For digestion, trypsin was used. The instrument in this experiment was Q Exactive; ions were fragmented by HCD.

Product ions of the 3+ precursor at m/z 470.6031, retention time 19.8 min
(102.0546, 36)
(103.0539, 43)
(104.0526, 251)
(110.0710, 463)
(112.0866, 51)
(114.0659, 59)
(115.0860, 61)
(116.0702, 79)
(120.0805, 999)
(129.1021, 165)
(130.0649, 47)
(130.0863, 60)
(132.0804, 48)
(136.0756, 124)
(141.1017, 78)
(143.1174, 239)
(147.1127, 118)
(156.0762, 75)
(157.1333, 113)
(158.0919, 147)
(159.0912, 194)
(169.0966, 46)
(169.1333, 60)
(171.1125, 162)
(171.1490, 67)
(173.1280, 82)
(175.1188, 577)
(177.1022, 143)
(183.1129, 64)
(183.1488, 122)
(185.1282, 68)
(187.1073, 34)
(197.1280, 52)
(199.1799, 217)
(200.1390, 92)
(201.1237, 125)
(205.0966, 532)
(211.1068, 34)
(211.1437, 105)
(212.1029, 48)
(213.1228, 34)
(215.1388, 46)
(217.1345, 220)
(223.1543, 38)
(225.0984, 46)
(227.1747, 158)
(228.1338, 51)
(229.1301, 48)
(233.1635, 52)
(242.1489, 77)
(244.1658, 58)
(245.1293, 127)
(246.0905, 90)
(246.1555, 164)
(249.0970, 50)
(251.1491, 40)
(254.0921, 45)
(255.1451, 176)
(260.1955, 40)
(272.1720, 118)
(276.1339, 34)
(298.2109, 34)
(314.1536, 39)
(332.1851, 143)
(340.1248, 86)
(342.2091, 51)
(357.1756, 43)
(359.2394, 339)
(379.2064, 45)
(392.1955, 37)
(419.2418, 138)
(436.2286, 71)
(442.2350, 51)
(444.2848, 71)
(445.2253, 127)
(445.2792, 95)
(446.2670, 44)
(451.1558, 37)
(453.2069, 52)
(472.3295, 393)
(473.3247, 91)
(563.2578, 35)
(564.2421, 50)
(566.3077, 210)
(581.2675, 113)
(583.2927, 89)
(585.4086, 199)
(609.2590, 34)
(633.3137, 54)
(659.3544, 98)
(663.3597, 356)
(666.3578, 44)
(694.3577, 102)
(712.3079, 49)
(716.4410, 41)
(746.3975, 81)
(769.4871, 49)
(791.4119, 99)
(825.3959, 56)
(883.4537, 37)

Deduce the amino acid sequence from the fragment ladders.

Precursor: m/z 470.6031; charge: 3+; neutral mass: 1408.787 Da.

In the y series, reading runs from the C-terminus and begins at water plus a proton (19.018):
y1 175.1188: +156.1010 = R
y2 246.1555: +71.0367 = A
y3 359.2394: +113.0839 = L/I
y4 472.3295: +113.0901 = L/I
y5 585.4086: +113.0791 = L/I
y6 716.4410: +131.0324 = M
Subtracting the last y ion from MH+: 693.35 = residues left unassigned

b series, read from the N-terminus, beginning at a proton (1.007):
b2 242.1489: +241.1416 = a gap that may be L/I + Q (this step gives no order)
b3 379.2064: +137.0575 = H
b5 581.2675: +202.0611 = a gap that may be A + M, or D + S (this step gives no order)
b6 694.3577: +113.0902 = L/I
b7 825.3959: +131.0382 = M

Putting the steps together: <241.1416>H<202.0611>LMLLLAR. This is not a full sequence. Mass does not tell L from I, so L stands for either.

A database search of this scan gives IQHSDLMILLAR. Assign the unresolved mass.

The gap of 241.1416 is IQ, calculated 241.143.
The gap of 202.0611 is SD, calculated 202.059.
The peptide's calculated mass is 1408.786 Da.

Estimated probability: 99%
Fragment matches: 104.0526 -> imm(M); 110.0710 -> imm(H); 112.0866 -> imm(R-NH3); 158.0919 -> y1-NH3+; 175.1188 -> y1+; 229.1301 -> y2-NH3+; 242.1489 -> b2+; 246.1555 -> y2+; 298.2109 -> int LLA; 340.1248 -> int HSD; 342.2091 -> y3-NH3+; 359.2394 -> y3+; 379.2064 -> b3+; 453.2069 -> int HSDL; 472.3295 -> y4+; 563.2578 -> b5-H2O+; 564.2421 -> b5-NH3+; 581.2675 -> b5+; 585.4086 -> y5+; 666.3578 -> a6+; 694.3577 -> b6+; 716.4410 -> y6+; 825.3959 -> b7+